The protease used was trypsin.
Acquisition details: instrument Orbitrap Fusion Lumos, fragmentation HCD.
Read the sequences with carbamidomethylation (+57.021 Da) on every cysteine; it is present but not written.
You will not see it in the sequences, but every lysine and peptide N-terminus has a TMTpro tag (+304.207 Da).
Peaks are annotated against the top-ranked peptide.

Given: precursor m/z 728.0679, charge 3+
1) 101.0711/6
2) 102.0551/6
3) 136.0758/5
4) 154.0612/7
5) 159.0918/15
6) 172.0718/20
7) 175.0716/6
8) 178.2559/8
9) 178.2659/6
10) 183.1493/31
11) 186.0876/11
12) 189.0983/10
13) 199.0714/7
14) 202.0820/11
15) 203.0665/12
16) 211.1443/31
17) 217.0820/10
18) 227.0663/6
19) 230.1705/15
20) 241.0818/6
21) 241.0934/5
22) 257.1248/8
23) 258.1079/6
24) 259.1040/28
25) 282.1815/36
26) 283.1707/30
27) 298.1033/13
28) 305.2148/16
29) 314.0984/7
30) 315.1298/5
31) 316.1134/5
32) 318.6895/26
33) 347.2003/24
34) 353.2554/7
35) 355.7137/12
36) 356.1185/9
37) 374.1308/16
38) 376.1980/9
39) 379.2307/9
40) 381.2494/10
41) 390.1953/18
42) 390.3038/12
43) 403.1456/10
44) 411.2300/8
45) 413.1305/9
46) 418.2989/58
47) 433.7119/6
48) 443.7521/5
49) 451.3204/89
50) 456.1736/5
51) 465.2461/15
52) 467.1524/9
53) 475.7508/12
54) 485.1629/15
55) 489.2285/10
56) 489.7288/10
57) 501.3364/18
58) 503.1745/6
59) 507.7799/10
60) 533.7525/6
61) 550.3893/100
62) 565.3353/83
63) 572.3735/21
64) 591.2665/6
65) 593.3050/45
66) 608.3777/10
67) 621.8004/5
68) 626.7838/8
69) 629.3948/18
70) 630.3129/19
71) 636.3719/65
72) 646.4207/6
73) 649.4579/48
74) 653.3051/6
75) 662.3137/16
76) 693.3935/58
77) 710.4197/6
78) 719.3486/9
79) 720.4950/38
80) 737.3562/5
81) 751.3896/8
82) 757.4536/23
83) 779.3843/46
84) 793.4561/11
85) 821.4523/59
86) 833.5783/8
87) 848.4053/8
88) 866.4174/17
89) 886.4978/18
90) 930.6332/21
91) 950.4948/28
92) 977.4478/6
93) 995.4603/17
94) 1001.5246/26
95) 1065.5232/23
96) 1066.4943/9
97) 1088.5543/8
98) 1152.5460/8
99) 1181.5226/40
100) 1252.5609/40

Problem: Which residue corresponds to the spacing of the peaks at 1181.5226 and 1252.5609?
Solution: Observed 71.0383, residue mass 71.0371, matched to alanine (A).

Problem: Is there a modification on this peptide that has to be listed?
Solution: No, none to report.

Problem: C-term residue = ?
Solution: K, lysine.

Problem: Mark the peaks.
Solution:
451.3204 y1 +K
550.3893 y2 +V
649.4579 y3 +V
720.4950 y4 +A
833.5783 y5 +L
930.6332 y6 +P
501.3364 y7 2+ +A
465.2461 b1 +C
593.3050 b2 +Q
779.3843 b3 +W
866.4174 b4 +S
995.4603 b5 +E
1066.4943 b6 +A
1181.5226 b7 +D
1252.5609 b8 +A
848.4053 b4-H2O
977.4478 b5-H2O
751.3896 a3
258.1079 internal ADA
282.1815 internal APL
298.1033 internal EAD-H2O
316.1134 internal EAD
381.2494 internal PLAV
403.1456 internal SEAD
101.0711 imm(Q)
102.0551 imm(E)
159.0918 imm(W)
305.2148 intact tag

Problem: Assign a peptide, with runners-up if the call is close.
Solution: CQWSEADAPLAVVK
Match probability: 99%
Close rivals: -

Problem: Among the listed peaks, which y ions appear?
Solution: y1, y2, y3, y4, y5, y6 and y7.

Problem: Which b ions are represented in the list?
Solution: b1, b2, b3, b4, b5, b6, b7 and b8.